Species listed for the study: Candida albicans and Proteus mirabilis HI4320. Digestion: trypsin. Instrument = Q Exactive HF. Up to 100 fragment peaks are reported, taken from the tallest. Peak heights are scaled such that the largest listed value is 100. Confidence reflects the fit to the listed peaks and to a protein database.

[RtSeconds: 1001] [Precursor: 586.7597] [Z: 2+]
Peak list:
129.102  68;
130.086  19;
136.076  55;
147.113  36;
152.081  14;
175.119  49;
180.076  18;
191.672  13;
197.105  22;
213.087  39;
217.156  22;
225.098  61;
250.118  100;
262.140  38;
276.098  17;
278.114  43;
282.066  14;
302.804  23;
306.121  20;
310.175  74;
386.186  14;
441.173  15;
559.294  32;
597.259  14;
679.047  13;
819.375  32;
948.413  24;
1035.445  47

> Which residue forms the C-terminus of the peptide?
Arginine (R).

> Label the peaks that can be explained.
y1 at 175.119, y5 at 559.294, y7 at 819.375, y8 at 948.413, y9 at 1035.445, b2 at 225.098, a2 at 197.105

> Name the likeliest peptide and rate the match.
* HSEMEGVNNR (very high)

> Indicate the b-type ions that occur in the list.
b2.

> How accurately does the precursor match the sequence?
Error in ppm: +0.7 (calculated m/z 586.7593).

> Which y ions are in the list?
y1, y5, y7, y8 and y9.

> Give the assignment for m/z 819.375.
m/z 819.375 is assigned as y7, that is, the last 7 residues (MEGVNNR), charge 1+.